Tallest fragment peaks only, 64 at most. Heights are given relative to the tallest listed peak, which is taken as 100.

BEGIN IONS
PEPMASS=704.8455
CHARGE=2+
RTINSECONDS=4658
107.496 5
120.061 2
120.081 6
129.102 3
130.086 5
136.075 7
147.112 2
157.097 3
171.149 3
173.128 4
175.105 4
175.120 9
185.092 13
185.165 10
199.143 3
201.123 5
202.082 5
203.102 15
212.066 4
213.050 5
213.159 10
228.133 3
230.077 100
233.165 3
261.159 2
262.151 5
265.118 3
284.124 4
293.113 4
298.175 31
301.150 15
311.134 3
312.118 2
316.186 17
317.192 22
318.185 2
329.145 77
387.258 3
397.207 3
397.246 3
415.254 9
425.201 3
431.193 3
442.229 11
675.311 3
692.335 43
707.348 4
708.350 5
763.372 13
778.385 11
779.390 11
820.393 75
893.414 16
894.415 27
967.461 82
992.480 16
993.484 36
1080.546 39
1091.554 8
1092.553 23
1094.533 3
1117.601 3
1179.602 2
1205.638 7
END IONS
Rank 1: DNVLFGAPYDAAR (very strong)
Molecular formula: C63H93N17O20; Calculated mass: 1407.6783 Da; Precursor mass error: -1.3 ppm; Share of listed intensity explained: 63%; Bonds covered: 8 of 12; Protein match: ABC-type xenobiotic transporter (AXG93_2550s1470, A0A176VLG8); Position in protein: 701-713; Order not shown by the fragments: D1-N2, P8-D10
Labelled peaks:
230.077 → b2
967.461 → y9
329.145 → b3
820.393 → y8
692.335 → y6
1080.546 → y10
317.192 → y3
301.150 → a3
763.372 → y7
442.229 → b4
185.165 → internal VL-CO
213.159 → internal VL
175.120 → y1
136.075 → immonium Y
120.081 → immonium F
213.050 → b2-NH3
202.082 → a2
212.066 → b2-H2O
675.311 → y6-NH3
311.134 → b3-H2O
233.165 → internal LF-CO
425.201 → b4-NH3
312.118 → b3-NH3
261.159 → internal LF
Likely interfering peptide: TTIVVDASNMLSR [z=2] - b2 203.102, y2 262.151, b3 316.186, b4 415.254, y6 707.348, y7 778.385, y8 893.414, y9 992.480, y10 1091.554

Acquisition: Sample from Marchantia polymorpha. Digestion enzyme: trypsin. Recorded with HCD fragmentation (instrument: Q Exactive Plus).